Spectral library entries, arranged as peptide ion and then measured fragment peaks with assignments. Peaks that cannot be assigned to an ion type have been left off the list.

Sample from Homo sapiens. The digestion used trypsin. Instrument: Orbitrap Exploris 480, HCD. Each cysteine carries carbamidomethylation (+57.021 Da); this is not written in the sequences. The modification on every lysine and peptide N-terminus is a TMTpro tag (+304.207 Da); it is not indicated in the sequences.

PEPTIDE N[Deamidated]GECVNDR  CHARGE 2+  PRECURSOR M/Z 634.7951
112.087   105 [imm(R-NH3)]
157.108   61 [y1-H2O+]
158.092   199 [y1-NH3+]
175.119   1000 [y1+]
272.135   303 [y2-H2O+]
273.119   109 [y2-NH3+]
290.145   401 [y2+]
305.214   95 [whole tag]
347.101   39 [internal GEC]
387.162   129 [y3-NH3+]
404.188   56 [y3+]
420.240   229 [b1+]
477.261   77 [b2+]
503.257   36 [y4+]
578.307   52 [a3+]
606.304   211 [b3+]
625.789   35 [precursor-H2O++]
626.282   100 [precursor-NH3++]
646.261   42 [y5-NH3+]
663.286   169 [y5+]
738.339   76 [a4+]
766.334   311 [b4+]
832.323   60 [y7-NH3+]
837.408   93 [a5+]
849.350   940 [y7+]
865.403   130 [b5+]
951.454   34 [a6+]
979.447   111 [b6+]
Certainty: very strong, 99%